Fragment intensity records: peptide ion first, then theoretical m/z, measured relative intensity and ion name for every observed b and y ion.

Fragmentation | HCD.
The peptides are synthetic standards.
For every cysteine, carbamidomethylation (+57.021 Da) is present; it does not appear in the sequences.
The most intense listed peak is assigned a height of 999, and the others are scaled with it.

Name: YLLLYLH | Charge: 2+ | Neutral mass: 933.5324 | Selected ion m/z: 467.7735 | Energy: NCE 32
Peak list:
156.077 ... 999 "y1"
269.161 ... 490 "y2"
277.155 ... 480 "b2"
390.239 ... 380 "b3"
432.224 ... 330 "y3"
503.323 ... 110 "b4"
545.308 ... 270 "y4"
658.392 ... 450 "y5"
771.476 ... 80 "y6"

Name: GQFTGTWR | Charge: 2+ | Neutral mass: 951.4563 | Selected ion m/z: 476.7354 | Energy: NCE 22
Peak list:
175.119 ... 20 "y1"
186.087 ... 579 "b2"
333.156 ... 110 "b3"
361.198 ... 30 "y2"
384.195 ... 60 "y6^2"
434.203 ... 50 "b4"
448.225 ... 20 "y7^2"
462.246 ... 40 "y3"
519.267 ... 270 "y4"
620.315 ... 450 "y5"
767.383 ... 999 "y6"

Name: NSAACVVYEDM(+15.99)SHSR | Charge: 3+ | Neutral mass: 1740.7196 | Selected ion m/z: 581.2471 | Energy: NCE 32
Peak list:
175.119 ... 100 "y1"
202.082 ... 859 "b2"
262.151 ... 200 "y2"
273.119 ... 480 "b3"
317.142 ... 40 "y5^2"
344.156 ... 130 "b4"
374.656 ... 40 "y6^2"
399.210 ... 130 "y3"
439.177 ... 80 "y7^2"
486.242 ... 160 "y4"
520.709 ... 350 "y8^2"
570.243 ... 549 "y9^2"
619.777 ... 240 "y10^2"
633.277 ... 180 "y5"
699.792 ... 240 "y11^2"
702.324 ... 40 "b7"
735.311 ... 190 "y12^2"
740.795 ... 50 "b13^2"
748.304 ... 290 "y6"
770.830 ... 90 "y13^2"
814.346 ... 120 "y14^2"
877.347 ... 529 "y7"
1040.410 ... 999 "y8"
1139.479 ... 549 "y9"
1238.547 ... 150 "y10"

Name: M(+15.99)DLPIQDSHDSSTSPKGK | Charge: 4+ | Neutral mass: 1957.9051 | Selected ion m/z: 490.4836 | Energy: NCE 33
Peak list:
147.113 ... 130 "y1"
204.134 ... 290 "y2"
215.145 ... 100 "y4^2"
258.661 ... 50 "y5^2"
263.070 ... 679 "b2"
332.229 ... 80 "y3"
348.509 ... 40 "y10^3"
376.154 ... 599 "b3"
377.519 ... 120 "y11^3"
396.217 ... 40 "y8^2"
415.862 ... 20 "y12^3"
429.282 ... 529 "y4"
453.730 ... 50 "y9^2"
496.243 ... 70 "y14^3"
516.314 ... 170 "y5"
522.259 ... 180 "y10^2"
528.594 ... 999 "y15^3"
565.775 ... 260 "y11^2"
566.288 ... 170 "y16^3"
586.291 ... 40 "b5"
604.940 ... 20 "b17^3"
617.362 ... 110 "y6"
623.289 ... 300 "y12^2"
687.318 ... 390 "y13^2"
704.394 ... 110 "y7"
743.860 ... 400 "y14^2"
791.426 ... 200 "y8"
792.387 ... 200 "y15^2"
906.453 ... 180 "y9"
1245.571 ... 30 "y12"

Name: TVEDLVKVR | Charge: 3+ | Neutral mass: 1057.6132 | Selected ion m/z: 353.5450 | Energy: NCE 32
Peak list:
175.119 ... 519 "y1"
201.123 ... 390 "b2"
251.179 ... 60 "y4^2"
274.187 ... 300 "y2"
307.721 ... 80 "y5^2"
365.235 ... 100 "y6^2"
402.282 ... 999 "y3"
429.756 ... 120 "y7^2"
479.290 ... 30 "y8^2"
501.351 ... 669 "y4"
614.435 ... 390 "y5"
729.462 ... 420 "y6"
858.504 ... 200 "y7"

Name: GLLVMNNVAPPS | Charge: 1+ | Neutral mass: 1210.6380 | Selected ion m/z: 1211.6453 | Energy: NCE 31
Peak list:
203.103 ... 190 "y2"
284.197 ... 260 "b3"
300.155 ... 999 "y3"
371.193 ... 50 "y4"
383.265 ... 180 "b4"
514.306 ... 70 "b5"
742.392 ... 100 "b7"
841.460 ... 110 "b8"
912.497 ... 100 "b9"

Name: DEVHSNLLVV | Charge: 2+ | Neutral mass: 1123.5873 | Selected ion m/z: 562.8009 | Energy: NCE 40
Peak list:
118.086 ... 270 "y1"
217.155 ... 440 "y2"
245.077 ... 60 "b2"
341.643 ... 30 "b6^2"
344.145 ... 20 "b3"
398.185 ... 20 "b7^2"
481.204 ... 420 "b4"
568.236 ... 300 "b5"
682.279 ... 719 "b6"
795.363 ... 999 "b7"
908.447 ... 140 "b8"